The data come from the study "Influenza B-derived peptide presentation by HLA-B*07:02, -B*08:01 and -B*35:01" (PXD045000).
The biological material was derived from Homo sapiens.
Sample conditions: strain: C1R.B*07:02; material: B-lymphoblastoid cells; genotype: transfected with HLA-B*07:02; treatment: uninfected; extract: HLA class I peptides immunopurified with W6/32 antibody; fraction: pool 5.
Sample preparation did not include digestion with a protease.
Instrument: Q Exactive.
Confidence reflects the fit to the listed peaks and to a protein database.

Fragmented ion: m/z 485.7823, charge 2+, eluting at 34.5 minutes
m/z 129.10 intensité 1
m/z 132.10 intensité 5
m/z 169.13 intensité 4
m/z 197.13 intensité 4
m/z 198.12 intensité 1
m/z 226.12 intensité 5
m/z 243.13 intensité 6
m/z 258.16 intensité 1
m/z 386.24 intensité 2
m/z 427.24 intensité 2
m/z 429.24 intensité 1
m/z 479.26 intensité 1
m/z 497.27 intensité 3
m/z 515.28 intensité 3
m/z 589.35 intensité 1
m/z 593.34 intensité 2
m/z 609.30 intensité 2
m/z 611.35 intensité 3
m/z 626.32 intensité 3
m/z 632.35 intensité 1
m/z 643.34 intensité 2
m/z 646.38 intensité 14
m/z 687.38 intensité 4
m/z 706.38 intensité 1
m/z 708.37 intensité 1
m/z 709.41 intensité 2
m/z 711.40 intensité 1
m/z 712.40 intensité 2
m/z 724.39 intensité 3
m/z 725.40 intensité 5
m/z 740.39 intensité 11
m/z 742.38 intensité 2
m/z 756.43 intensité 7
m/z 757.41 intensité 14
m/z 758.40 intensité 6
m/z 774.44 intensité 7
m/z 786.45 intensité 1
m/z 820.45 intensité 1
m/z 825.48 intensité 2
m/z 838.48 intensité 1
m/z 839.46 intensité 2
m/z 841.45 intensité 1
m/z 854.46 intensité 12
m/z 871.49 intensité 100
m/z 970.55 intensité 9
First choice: VPQGSKLEL 0.99
Mods: none
Molecular formula: C43H75N11O14
Explained intensity: 75%
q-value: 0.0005
Source protein: DNA replication complex GINS protein PSF3 (GINS3, Q9BRX5)
Protein positions: 60-68
Measured neutral mass: 969.550 Da
Fragment annotation: 871.49 y8, 646.38 y6, 757.41 y7-NH3, 854.46 y8-NH3, 970.55 prec, 756.43 y7-H2O, 774.44 y7, 243.13 y2-H2O, 226.12 PQ internal, 132.10 y1, 169.13 a2, 197.13 b2, 611.35 PQGSKL internal, 839.46 b8, 386.24 GSKL internal, 427.24 y8-H2O++, 198.12 PQ-CO internal, 589.35 y5